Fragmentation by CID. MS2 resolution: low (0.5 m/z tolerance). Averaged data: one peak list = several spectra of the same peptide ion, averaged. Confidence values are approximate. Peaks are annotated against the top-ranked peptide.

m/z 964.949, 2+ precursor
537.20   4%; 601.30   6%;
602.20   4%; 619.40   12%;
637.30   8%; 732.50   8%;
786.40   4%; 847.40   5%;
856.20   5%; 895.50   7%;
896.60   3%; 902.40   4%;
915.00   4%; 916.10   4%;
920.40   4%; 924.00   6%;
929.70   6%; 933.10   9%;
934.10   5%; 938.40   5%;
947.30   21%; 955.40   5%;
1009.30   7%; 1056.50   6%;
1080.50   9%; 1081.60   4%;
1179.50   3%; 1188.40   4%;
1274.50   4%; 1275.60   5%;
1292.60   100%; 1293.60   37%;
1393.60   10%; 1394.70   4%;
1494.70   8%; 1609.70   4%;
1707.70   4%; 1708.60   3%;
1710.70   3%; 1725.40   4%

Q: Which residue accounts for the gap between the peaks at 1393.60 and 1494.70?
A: That is a gap of 101.10, so it matches threonine (T) (residue mass 101.05).

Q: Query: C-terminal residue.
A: K, that is, lysine.

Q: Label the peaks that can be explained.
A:
732.50  y7
895.50  y8 +Y
1009.30  y9 +N
1080.50  y10 +A
1292.60  y12 +PD
1393.60  y13 +T
1494.70  y14 +T
1609.70  y15 +D
1710.70  y16 +T
637.30  b6
920.40  b9 +PDA
1274.50  y12-H2O
1275.60  y12-NH3
619.40  b6-H2O
902.40  b9-H2O
1179.50  b11-H2O
1707.70  b16-H2O
896.60  y8 13C
1081.60  y10 13C
1293.60  y12 13C
1394.70  y13 13C

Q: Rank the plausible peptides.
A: {"AM[Oxidation]TDTTPDANYSTNLLGK": "99%"}

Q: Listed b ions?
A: b6 and b9.